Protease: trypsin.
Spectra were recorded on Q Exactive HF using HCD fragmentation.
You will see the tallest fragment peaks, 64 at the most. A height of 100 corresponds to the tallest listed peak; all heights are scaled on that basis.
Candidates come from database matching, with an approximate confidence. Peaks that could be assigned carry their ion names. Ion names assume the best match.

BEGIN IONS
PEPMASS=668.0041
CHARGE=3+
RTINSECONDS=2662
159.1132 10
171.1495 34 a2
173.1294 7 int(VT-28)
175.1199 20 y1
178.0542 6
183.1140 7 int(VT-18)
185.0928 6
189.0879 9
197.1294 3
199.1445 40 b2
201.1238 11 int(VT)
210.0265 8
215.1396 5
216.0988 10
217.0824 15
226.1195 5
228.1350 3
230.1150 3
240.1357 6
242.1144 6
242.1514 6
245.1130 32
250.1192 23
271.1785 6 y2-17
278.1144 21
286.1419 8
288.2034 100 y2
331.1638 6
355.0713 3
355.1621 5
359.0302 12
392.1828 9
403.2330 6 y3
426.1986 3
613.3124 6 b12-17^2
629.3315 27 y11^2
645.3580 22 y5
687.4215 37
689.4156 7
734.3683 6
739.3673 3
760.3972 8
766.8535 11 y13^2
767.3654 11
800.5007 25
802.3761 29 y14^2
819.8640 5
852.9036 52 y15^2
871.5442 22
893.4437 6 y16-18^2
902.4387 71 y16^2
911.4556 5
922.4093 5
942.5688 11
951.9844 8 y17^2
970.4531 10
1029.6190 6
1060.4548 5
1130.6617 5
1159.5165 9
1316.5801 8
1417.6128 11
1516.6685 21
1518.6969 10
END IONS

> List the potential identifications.
VVVTAC[+57.0215]DARGNVDIEDLR 99%

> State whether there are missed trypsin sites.
The missed-cleavage count is 1, with no cut after R9.